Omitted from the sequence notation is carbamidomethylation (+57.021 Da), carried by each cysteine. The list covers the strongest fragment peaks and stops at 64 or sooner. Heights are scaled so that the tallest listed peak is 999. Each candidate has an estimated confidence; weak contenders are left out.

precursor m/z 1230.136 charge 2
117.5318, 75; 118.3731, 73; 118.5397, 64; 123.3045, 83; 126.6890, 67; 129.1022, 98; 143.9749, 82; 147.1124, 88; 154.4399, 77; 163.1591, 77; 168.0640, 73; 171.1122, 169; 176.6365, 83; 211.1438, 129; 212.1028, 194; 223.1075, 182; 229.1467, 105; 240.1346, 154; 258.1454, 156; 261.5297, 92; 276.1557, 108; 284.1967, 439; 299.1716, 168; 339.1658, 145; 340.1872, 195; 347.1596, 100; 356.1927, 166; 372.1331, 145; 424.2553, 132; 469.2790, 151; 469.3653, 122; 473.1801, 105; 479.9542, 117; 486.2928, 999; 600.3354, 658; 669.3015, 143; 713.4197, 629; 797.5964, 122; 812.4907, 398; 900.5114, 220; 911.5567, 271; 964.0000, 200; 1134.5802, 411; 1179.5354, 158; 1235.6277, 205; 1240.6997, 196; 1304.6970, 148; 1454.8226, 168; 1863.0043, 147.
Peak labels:
147.1124: y1 +K
276.1557: y2 +E
486.2928: y4 +PI
600.3354: y5 +N
713.4197: y6 +L
812.4907: y7 +V
911.5567: y8 +V
1304.6970: y11 +M[Oxidation]M[Oxidation]V
171.1122: b2 +GI
284.1967: b3 +I
469.2790: b5 +AN
129.1022: y1-H2O
258.1454: y2-H2O
1240.6997: y11-CH4SO
1454.8226: y13-CH4SO
211.1438: internal-PI
212.1028: internal-NP
299.1716: internal-IAN
340.1872: internal-PIE
372.1331: internal-PNC
424.2553: internal-VLNP
473.1801: internal-PNCT
Likeliest peptide: GIIANPNCTTIM[Oxidation]M[Oxidation]VVVLNPIEK
Match confidence: confident, 99%
Modifications: oxidation on M12 and oxidation on M13
Formula: C106H183N27O33S3
Explained intensity: 62%
Protein match: Aspartate-semialdehyde dehydrogenase (asd, A0AAD1BHK0)
Species: Prevotella intermedia
Neutral mass: 2458.257 Da
Order not shown by the fragments: G1-I2, A4-N5, P6-I11, M12-V14, P19-I20

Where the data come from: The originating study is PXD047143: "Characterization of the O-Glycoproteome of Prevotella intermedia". Sample organism: Prevotella intermedia ATCC 25611 = DSM 20706. The sample: strain: ATCC 25611. Proteins were proteolysed with trypsin. Recorded on Orbitrap Fusion Lumos.